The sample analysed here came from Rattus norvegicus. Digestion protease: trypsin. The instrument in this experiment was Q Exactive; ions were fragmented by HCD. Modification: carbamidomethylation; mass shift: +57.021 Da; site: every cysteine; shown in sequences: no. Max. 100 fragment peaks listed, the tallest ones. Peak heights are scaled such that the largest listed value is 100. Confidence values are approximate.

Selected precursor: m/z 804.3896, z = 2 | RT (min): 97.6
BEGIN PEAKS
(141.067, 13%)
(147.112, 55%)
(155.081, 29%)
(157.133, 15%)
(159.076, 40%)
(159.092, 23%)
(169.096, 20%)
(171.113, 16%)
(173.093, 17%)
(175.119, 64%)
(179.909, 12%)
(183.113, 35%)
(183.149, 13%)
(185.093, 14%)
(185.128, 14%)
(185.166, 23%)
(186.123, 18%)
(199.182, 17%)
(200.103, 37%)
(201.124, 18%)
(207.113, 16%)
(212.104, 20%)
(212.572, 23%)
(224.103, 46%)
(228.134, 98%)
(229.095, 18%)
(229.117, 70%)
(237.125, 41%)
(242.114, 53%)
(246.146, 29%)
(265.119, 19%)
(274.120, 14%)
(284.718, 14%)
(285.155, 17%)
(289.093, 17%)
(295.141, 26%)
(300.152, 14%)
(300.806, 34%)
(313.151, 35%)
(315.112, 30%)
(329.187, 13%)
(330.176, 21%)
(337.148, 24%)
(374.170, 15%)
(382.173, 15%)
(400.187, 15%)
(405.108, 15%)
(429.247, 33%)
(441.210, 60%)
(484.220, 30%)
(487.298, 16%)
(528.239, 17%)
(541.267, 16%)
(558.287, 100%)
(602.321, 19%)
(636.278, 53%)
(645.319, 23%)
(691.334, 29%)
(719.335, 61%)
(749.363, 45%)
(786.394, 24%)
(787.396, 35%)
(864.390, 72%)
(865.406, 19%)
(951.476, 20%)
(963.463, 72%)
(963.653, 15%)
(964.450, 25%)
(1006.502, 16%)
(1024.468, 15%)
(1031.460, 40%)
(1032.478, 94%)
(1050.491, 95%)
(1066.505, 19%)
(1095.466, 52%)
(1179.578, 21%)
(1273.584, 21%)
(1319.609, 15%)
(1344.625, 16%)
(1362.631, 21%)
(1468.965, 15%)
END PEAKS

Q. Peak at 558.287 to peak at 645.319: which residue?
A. Delta = 87.032; match: serine (S) (residue mass 87.032).

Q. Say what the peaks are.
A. 224.103 internal SPG-H2O; 228.134 y(2)-H2O; 229.117 y(2)-NH3; 237.125 a(2); 242.114 internal SPG; 246.146 y(2); 265.119 b(2); 313.151 internal PGSA; 441.210 internal PGSAQ; 541.267 y(6)-NH3; 558.287 y(6); 636.278 b(5); 645.319 y(7); 749.363 b(6); 864.390 b(7); 963.463 b(8); 1032.478 b(9)-H2O; 1050.491 b(9); 1273.584 b(12)-H2O; 1344.625 b(13)-H2O; 1362.631 b(13)

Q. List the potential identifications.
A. TYFSHIDVSPGSAQV
Probability: 0.99

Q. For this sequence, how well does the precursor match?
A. Calculated m/z 804.3886 implies an error of +1.2 ppm.